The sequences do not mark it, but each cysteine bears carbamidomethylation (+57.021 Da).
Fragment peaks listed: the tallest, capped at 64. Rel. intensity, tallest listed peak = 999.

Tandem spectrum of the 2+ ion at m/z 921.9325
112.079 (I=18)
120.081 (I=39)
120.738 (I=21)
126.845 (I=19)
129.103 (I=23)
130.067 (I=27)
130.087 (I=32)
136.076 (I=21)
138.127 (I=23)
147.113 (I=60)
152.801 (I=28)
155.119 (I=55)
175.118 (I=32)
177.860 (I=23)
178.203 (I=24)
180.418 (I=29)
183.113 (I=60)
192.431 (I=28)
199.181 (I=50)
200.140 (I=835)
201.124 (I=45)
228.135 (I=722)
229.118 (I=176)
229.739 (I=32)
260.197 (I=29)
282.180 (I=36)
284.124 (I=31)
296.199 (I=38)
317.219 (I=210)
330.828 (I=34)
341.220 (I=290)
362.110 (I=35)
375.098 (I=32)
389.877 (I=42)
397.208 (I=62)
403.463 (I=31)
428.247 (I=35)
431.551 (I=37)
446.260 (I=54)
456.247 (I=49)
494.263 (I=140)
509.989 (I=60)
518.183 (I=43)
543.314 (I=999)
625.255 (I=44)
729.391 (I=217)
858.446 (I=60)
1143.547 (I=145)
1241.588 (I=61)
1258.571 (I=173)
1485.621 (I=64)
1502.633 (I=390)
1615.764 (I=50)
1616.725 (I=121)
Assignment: NLIDEDGNNQ(deam)WPEGLK
Conf.: 0.75
Alternatives: NLIDEDGNN(deam)QWPEGLK, 0.10; NLIDEDGN(deam)NQWPEGLK, 0.10
Protein: Importin-5 (IPO5, O00410)
Taxon: Homo sapiens
Observed mass: 1841.850 Da
Peak labels (top candidate): 129.103 = y1-18, 130.087 = y1-17, 147.113 = y1, 200.140 = a2, 201.124 = internal ID-28, 228.135 = b2, 229.118 = internal ID, 260.197 = y2, 284.124 = internal PEG, 317.219 = y3, 341.220 = b3, 397.208 = internal PEGL, 428.247 = y4-18, 446.260 = y4, 456.247 = b4, 543.314 = y5, 729.391 = y6, 858.446 = y7, 1143.547 = y10, 1258.571 = y11, 1485.621 = y13-17, 1502.633 = y13

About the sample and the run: Sample from Homo sapiens. Experimental condition: strain: HEK293T; material: cells; method: Q Exactive, data-dependent MS/MS. Digestion enzyme: trypsin. Fragmented by HCD.